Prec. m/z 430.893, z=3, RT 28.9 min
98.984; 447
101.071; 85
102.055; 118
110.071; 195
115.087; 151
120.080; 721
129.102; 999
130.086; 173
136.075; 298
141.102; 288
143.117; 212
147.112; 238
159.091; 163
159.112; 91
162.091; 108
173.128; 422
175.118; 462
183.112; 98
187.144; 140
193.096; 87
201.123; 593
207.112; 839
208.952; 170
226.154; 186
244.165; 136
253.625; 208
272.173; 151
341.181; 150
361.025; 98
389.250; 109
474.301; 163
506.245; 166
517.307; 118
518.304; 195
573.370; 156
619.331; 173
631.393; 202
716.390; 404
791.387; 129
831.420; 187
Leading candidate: SFPKDPTEITR
P(correct): 0.99
Modifications: none
Formula: C57H91N15O19
Monoisotopic mass: 1289.6616 Da
Observed mass: 1289.657 Da
Fragment ions:
175.118 y1
389.250 y3
619.331 y5
716.390 y6
831.420 y7
207.112 a2
341.181 int(PKD)
102.055 imm(E)
120.080 imm(F)

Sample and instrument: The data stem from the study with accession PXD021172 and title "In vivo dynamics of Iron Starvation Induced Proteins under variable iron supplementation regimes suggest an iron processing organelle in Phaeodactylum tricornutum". Organism of origin: Phaeodactylum tricornutum. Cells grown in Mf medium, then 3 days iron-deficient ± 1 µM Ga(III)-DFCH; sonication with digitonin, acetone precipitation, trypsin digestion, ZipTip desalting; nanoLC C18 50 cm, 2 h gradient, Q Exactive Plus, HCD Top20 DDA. Sample conditions: material: cells. For digestion, trypsin was used. Mass spectrometer: Q Exactive Plus.